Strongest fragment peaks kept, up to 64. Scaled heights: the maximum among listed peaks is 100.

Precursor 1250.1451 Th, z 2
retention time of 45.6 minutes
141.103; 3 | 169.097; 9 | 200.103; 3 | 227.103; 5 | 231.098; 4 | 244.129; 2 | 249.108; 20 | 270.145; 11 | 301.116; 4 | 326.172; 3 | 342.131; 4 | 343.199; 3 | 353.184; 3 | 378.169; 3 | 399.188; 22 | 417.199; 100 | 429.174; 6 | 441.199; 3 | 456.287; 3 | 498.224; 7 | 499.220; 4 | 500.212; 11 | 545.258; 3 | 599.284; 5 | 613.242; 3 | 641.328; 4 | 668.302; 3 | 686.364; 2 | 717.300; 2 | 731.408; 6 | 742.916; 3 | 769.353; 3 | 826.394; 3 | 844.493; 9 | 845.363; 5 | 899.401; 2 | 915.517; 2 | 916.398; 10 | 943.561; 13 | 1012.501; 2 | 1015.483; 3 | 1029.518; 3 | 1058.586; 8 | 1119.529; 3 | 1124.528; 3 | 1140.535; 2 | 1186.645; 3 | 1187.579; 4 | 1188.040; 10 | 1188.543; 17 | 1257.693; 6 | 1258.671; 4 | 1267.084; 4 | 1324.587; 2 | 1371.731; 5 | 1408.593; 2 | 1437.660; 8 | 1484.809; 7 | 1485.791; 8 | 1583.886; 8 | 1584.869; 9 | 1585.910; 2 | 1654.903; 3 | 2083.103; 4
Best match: DKVIQFLVDQANIVAQDGQPATE (prob. 0.99)
PTMs: none
Calculated monoisotopic mass: 2498.2653 Da
Mass error: +4.1 ppm
Bond coverage: 17 of 22
Observed mass: 2498.276 Da
Order taken from the database: D1-K2, Q5-F6, D17-G18, P20-A21, T22-E23
Annotation: {"PA-CO internal": 141.103, "PA internal": 169.097, "QA internal": 200.103, "b2-NH3": 227.103, "y2-H2O": 231.098, "b2": 244.129, "y2": 249.108, "PAT internal": 270.145, "QDG internal": 301.116, "b3-NH3": 326.172, "b3": 343.199, "y4-H2O": 399.188, "y4": 417.199, "DQAN internal": 429.174, "b4": 456.287, "y5": 545.258, "b12++": 686.364, "y7": 717.300, "b6": 731.408, "b13++": 742.916, "b7": 844.493, "y8": 845.363, "y9": 916.398, "b8": 943.561, "y10": 1015.483, "b9": 1058.586, "b10": 1186.645, "b11": 1257.693, "b12": 1371.731, "b13": 1484.809, "b14": 1583.886, "b15": 1654.903, "b19": 2083.103}

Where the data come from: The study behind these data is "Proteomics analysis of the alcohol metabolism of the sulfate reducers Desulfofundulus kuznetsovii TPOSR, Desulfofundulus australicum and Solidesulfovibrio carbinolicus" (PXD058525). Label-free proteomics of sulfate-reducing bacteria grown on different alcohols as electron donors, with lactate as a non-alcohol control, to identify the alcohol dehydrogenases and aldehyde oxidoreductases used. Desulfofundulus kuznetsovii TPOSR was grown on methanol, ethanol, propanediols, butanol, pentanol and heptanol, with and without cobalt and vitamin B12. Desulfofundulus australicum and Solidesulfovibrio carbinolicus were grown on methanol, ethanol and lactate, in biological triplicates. Experimental condition: organism: Desulfofundulus kuznetsovii; strain: TPOSR; material: cells; genotype: wild type; treatment: electron donor: lactate (control); dose: 20 mM; time: mid-exponential phase; setting: 55 °C. The peptides come from proteins digested with trypsin. Mass spectrometer: Orbitrap Exploris 480. Fragmentation method: HCD.